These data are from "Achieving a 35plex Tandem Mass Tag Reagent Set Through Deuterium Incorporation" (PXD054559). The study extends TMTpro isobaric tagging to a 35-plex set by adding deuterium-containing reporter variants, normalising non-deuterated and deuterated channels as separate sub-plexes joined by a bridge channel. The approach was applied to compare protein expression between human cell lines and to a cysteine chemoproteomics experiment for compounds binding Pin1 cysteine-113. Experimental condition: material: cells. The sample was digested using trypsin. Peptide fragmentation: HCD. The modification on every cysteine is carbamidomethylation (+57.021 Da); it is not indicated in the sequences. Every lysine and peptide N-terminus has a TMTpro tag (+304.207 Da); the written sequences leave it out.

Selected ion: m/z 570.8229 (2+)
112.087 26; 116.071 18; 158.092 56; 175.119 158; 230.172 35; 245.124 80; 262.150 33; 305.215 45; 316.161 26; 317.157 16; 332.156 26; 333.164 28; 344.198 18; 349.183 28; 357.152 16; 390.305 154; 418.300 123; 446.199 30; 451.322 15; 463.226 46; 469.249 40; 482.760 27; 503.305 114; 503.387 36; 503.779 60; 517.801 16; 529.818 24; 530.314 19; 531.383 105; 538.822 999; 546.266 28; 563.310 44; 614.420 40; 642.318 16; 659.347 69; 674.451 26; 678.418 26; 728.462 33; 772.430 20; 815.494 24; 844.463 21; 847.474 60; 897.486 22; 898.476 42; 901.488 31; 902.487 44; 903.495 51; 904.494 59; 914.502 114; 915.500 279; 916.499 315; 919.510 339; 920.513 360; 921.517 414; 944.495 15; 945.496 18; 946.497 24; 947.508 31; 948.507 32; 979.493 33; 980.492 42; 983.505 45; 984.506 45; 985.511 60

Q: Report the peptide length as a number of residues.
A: It contains 7 residues.

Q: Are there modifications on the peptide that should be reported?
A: Yes. Reportable: oxidation on M3.

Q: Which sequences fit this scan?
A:
1) ILM(ox)NSSR (99%)

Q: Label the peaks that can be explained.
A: {"R-17 immonium": 112.087, "y1-17": 158.092, "y1": 175.119, "y2-17": 245.124, "y2": 262.150, "tag ion": 305.215, "y3-17": 332.156, "y3": 349.183, "a1": 390.305, "b1": 418.300, "y4-17": 446.199, "y4": 463.226, "a2": 503.387, "b2": 531.383, "precursor-64^2": 538.822, "y5-64": 546.266, "b3-64": 614.420, "y6-64": 659.347, "b3": 678.418, "b4-64": 728.462, "b5-64": 815.494, "b6-18": 948.507}